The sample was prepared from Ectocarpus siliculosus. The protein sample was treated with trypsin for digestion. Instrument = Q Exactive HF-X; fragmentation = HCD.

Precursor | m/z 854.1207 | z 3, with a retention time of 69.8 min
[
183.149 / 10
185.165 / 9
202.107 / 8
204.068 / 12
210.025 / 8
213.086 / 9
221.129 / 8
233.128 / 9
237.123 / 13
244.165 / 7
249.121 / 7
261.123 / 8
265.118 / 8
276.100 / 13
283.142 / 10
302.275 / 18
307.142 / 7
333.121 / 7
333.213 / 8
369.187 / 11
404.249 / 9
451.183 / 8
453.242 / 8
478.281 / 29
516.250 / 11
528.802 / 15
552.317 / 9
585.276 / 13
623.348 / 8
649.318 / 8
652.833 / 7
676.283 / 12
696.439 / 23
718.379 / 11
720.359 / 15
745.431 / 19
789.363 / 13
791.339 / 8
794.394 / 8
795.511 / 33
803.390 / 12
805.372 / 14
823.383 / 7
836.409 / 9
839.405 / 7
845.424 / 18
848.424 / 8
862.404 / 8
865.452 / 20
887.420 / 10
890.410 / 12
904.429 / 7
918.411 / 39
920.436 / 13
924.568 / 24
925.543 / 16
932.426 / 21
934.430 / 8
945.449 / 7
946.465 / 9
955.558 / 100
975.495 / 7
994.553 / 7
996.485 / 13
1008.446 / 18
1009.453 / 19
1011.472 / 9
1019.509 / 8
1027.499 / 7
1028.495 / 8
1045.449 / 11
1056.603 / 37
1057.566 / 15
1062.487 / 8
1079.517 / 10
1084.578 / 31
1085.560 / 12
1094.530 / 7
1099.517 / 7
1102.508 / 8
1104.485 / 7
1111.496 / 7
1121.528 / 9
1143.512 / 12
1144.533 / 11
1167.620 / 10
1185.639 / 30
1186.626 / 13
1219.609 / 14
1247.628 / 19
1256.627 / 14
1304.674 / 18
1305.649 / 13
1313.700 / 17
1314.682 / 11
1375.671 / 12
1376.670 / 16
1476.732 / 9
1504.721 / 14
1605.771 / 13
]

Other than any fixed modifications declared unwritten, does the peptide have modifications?
Yep: carbamidomethylation on C9.

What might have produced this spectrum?
1. ILDRVVVEC(cam)YGAETPLNQVASVK (99%)

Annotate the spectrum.
y3: 333.213
y4: 404.249
PLNQ internal: 453.242
y9^2+: 478.281
y10^2+: 528.802
PLNQVA internal: 623.348
b11^2+: 652.833
b6: 696.439
y7: 745.431
b14-H2O^2+: 794.394
b7: 795.511
b14^2+: 803.390
b8: 924.568
y9: 955.558
y10: 1056.603
b9: 1084.578
y11-H2O: 1167.620
y11: 1185.639
b10: 1247.628
b11: 1304.674
y13: 1313.700
b13: 1504.721
b14: 1605.771